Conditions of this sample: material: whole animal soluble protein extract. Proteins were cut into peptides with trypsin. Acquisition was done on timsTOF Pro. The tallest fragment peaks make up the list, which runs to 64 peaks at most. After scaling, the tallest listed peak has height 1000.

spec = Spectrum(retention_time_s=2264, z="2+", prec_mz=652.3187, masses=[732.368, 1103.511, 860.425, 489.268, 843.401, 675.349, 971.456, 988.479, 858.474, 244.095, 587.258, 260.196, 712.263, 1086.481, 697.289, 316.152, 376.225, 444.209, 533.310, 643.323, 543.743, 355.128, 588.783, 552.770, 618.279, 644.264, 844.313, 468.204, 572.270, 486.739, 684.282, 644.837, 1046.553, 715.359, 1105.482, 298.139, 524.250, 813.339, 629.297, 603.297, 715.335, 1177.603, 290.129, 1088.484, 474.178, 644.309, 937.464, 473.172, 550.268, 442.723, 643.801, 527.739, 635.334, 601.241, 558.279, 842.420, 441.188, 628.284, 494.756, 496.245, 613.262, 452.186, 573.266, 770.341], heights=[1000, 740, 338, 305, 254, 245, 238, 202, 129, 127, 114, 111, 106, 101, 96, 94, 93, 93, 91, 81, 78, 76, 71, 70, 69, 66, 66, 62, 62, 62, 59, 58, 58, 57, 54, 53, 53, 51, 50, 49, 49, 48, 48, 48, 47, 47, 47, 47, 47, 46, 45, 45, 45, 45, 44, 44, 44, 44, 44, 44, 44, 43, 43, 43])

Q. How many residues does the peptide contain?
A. 11 residues.

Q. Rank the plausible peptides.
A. SIDQQGWNDIK (0.99)

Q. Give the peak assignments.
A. 260.196 [y2 +IK]; 489.268 [y4 +ND]; 675.349 [y5 +W]; 732.368 [y6 +G]; 860.425 [y7 +Q]; 988.479 [y8 +Q]; 1103.511 [y9 +D]; 316.152 [b3 +SID]; 444.209 [b4 +Q]; 572.270 [b5 +Q]; 629.297 [b6 +G]; 715.335 [y6-NH3]; 842.420 [y7-H2O]; 843.401 [y7-NH3]; 971.456 [y8-NH3]; 1086.481 [y9-NH3]; 543.743 [y9-NH3++]; 298.139 [b3-H2O]; 643.323 [precursor-H2O++]; 643.801 [precursor-NH3++]; 244.095 [int(DQ)]; 644.309 [precursor-NH3++ M+1]

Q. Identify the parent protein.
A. VWFA domain-containing protein (EDS130_LOCUS16317, A0A814IZE8, Adineta ricciae), residues 384 to 394; it is shared, with other genes numbering 5.

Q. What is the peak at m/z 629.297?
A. That's b6 at m/z 629.297, in other words the first 6 residues (SIDQQG), charge 1+.

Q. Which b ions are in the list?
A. b3, b4, b5 and b6.

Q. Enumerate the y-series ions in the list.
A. y2, y4, y5, y6, y7, y8 and y9.